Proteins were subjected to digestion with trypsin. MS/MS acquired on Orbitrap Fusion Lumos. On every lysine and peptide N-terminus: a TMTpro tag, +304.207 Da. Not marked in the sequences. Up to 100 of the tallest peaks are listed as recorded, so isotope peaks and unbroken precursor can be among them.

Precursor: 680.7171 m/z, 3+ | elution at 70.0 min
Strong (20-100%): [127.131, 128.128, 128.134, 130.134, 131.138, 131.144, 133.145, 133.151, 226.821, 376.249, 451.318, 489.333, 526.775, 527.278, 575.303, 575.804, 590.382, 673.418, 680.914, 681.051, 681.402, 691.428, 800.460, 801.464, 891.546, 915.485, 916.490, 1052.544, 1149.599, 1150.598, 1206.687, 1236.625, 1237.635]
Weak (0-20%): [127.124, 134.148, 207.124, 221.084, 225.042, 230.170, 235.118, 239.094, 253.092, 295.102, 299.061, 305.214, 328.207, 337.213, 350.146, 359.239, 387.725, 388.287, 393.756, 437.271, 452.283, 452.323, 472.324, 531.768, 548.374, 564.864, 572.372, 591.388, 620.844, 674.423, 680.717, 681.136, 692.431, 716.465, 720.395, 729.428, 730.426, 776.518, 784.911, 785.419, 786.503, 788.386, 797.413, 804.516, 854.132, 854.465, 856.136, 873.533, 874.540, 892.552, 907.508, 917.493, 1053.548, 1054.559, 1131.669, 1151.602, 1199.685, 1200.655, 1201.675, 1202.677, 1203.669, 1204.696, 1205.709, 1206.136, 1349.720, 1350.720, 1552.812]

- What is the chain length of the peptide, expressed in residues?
  Residues: 16.

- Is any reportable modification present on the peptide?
  None to report.

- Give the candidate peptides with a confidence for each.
  ALTTISPHDAQELIAR, 99%

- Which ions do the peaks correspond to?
  359.24 (y3); 472.32 (y4); 729.43 (y6); 800.46 (y7); 915.49 (y8); 1052.54 (y9); 526.78 (y9++); 1149.60 (y10); 575.30 (y10++); 1236.63 (y11); 1349.72 (y12); 376.25 (b1); 489.33 (b2); 590.38 (b3); 691.43 (b4); 804.52 (b5); 891.55 (b6); 620.84 (b9++); 720.40 (b11++); 784.91 (b12++); 572.37 (b3-H2O); 673.42 (b4-H2O); 786.50 (b5-H2O); 873.53 (b6-H2O); 776.52 (a5); 680.72 (parent+++); 207.12 (int. PH-CO); 235.12 (int. PH); 253.09 (int. HD); 350.15 (int. PHD); 305.21 (tag ion); 127.12 (reporter ion); 127.13 (reporter ion); 128.13 (reporter ion); 128.13 (reporter ion); 130.13 (reporter ion); 131.14 (reporter ion); 131.14 (reporter ion); 133.15 (reporter ion); 133.15 (reporter ion); 134.15 (reporter ion); 527.28 (y9++ M+1); 575.80 (y10++ M+1); 591.39 (b3 M+1); 674.42 (b4-H2O M+1); 692.43 (b4 M+1); 730.43 (y6 M+1); 785.42 (b12++ M+1); 801.46 (y7 M+1); 874.54 (b6-H2O M+1); 892.55 (b6 M+1); 916.49 (y8 M+1); 917.49 (y8 M+2); 1053.55 (y9 M+1); 1054.56 (y9 M+2); 1150.60 (y10 M+1); 1151.60 (y10 M+2); 1237.64 (y11 M+1); 1350.72 (y12 M+1)

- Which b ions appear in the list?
  b1, b2, b3, b4, b5, b6, b9, b11 and b12.